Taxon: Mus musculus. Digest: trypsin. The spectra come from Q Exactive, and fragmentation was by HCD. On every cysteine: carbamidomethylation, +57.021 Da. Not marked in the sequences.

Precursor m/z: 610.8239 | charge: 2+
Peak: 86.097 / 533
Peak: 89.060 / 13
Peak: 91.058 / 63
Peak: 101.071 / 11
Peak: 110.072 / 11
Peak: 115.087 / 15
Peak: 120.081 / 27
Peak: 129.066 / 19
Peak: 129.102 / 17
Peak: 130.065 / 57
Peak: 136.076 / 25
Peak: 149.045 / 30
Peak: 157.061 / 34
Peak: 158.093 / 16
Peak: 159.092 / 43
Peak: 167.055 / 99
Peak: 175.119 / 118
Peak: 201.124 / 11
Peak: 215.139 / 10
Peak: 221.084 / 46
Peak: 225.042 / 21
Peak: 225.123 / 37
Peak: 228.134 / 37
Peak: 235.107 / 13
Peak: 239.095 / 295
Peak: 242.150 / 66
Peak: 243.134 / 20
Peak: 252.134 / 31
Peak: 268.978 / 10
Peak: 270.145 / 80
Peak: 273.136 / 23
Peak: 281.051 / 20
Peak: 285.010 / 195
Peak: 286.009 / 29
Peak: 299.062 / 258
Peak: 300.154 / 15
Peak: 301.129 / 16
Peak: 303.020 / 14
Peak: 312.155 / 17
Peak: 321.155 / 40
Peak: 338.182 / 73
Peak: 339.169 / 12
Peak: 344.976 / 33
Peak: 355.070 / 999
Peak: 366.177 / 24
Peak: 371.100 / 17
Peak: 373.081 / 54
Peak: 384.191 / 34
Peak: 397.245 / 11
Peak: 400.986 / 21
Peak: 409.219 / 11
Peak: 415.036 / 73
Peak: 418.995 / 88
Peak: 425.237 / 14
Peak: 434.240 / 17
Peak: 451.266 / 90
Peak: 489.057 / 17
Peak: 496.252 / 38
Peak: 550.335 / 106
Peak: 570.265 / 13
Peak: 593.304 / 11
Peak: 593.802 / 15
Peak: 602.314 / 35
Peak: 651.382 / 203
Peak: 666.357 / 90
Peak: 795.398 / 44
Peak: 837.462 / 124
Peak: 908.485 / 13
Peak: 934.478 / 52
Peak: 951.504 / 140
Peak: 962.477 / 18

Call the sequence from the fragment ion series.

The precursor is at m/z 610.8239, its charge is 2+, and its neutral mass is 1219.633 Da.

y series, C-terminal residue first, counted from water plus a proton (19.018):
y1 175.119: +156.101 = R
y2 338.182: +163.063 = Y
y3 451.266: +113.084 = L/I
y4 550.335: +99.069 = V
y5 651.382: +101.047 = T
y6 837.462: +186.080 = W
y7 951.504: +114.042 = N
From the end of the y ladder to the whole peptide (MH+): 269.14 = an unread stretch

Stepping through the b ions from the N-terminus, beginning from a proton (1.007):
b1 157.061: +156.054 = Q with the terminal +27.99
b2 270.145: +113.084 = L/I
b3 384.191: +114.046 = N
b4 570.265: +186.074 = W

Record: peptide (+27.99)-QINWTVLYR, matched; mass 1219.635 Da, calculated. The mass differences alone cannot distinguish L from I.

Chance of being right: 0.90
Peak labels:
175.119  y1+
338.182  y2+
451.266  y3+
550.335  y4+
651.382  y5+
837.462  y6+
951.504  y7+
157.061  b1+
270.145  b2+
384.191  b3+
570.265  b4+
158.093  y1-NH3+
321.155  y2-NH3+
434.240  y3-NH3+
934.478  y7-NH3+
252.134  b2-H2O+
366.177  b3-H2O+
129.066  a1+
242.150  a2+
602.314  prec-NH3++
86.097  immonium L/I
101.071  immonium Q
136.076  immonium Y
159.092  immonium W